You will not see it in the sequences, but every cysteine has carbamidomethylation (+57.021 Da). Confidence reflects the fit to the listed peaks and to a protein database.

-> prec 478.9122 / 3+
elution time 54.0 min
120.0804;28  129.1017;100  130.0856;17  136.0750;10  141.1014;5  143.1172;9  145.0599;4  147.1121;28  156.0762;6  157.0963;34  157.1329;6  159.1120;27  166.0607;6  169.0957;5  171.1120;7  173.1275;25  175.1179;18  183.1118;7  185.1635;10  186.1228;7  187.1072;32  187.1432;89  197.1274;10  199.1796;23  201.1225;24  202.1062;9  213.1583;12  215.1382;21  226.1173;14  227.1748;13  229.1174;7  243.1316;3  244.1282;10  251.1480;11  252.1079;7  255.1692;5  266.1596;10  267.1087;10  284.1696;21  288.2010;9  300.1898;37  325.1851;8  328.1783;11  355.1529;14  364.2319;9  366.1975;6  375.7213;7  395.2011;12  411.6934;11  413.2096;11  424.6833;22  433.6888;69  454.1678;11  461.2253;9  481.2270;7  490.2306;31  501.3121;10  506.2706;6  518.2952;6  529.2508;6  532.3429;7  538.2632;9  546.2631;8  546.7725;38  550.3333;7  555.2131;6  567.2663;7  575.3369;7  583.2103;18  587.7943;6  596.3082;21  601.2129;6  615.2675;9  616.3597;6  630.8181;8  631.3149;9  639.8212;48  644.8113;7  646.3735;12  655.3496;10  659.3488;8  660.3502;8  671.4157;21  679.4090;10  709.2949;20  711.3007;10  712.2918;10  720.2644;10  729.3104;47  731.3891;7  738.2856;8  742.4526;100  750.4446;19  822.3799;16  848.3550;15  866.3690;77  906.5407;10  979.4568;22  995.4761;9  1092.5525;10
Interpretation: [Carbamyl]-LSVLIHNSDEHK
ID confidence: 0.99
Mods: carbamylation on the N-terminus
Chemical formula: C61H99N19O21
Monoisotopic mass: 1433.7263 Da
Mass error: -8.0 ppm
From protein: Structural maintenance of chromosomes protein 4 (SMC4, Q9NTJ3)
Location: 142-153
Order not fixed by the main ion series: S8-D9
Marked peaks: 129.1017 [a1], 130.0856 [y1-17], 147.1121 [y1], 157.0963 [b1], 159.1120 [internal-SV-28], 169.0957 [internal-SV-18], 185.1635 [internal-VL-28], 187.1072 [internal-SV], 199.1796 [internal-LI-28], 213.1583 [internal-VL], 226.1173 [b2-18], 227.1748 [internal-LI], 244.1282 [b2], 251.1480 [internal-IH], 252.1079 [internal-HN], 266.1596 [y2-18], 267.1087 [internal-EH], 284.1696 [y2], 300.1898 [internal-SVL], 325.1851 [b3-18], 364.2319 [internal-LIH], 395.2011 [y3-18], 413.2096 [y3], 424.6833 [y7-18^2], 433.6888 [y7^2], 454.1678 [internal-HNSD], 481.2270 [y8-18^2], 490.2306 [y8^2], 538.2632 [y9-17^2], 546.7725 [y9^2], 587.7943 [y10-17^2], 596.3082 [y10^2], 615.2675 [y5], 630.8181 [y11-18^2], 631.3149 [y11-17^2], 639.8212 [y11^2], 644.8113 [b11^2], 711.3007 [y6-18], 712.2918 [y6-17], 729.3104 [y6], 848.3550 [y7-18], 866.3690 [y7], 979.4568 [y8]

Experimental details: Material from Homo sapiens was analysed. Sample conditions: run type: fraction series; strain: HEK293; material: cells; dose: 1 mg peptide; fraction: 03. Proteins were subjected to digestion with trypsin. Fragmentation: HCD.